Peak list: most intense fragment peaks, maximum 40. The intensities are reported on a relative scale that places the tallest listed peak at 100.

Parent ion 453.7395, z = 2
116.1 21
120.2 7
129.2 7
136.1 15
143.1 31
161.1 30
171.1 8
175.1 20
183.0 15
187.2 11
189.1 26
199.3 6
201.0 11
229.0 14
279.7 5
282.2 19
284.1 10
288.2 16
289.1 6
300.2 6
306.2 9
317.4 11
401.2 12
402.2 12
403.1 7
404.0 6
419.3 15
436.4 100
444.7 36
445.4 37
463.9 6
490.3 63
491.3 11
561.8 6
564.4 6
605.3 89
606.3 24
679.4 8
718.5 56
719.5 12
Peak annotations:
175.1	y1 +R
306.2	y2 +M
419.3	y3 +L
490.3	y4 +A
605.3	y5 +D
718.5	y6 +I
189.1	b2 +ST
288.2	y2-H2O
171.1	b2-H2O
284.1	b3-H2O
161.1	a2
401.2	y3-H2O or y7-H2O++
444.7	precursor-H2O++
491.3	y4 isotope
606.3	y5 isotope
719.5	y6 isotope
Sequence: STIDALMR
Match probability: 0.99
Calculated mass: 905.4641 Da; Bonds covered: 6 of 7; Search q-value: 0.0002; Neutral mass: 905.464 Da; Order not fixed by the main ion series: S1-T2

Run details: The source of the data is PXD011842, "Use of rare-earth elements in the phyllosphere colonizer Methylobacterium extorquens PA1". The sample is from Methylorubrum extorquens PA1. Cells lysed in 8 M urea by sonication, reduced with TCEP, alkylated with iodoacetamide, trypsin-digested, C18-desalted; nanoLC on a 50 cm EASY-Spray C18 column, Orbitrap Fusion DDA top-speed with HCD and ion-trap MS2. Sample conditions: strain: PA1; material: bacterial cells; setting: in planta (Arabidopsis thaliana phyllosphere). Peptides were produced with trypsin as the protease. Acquisition details: instrument Orbitrap Fusion, fragmentation HCD. Fragments were measured at unit resolution, so match them within 0.5 m/z.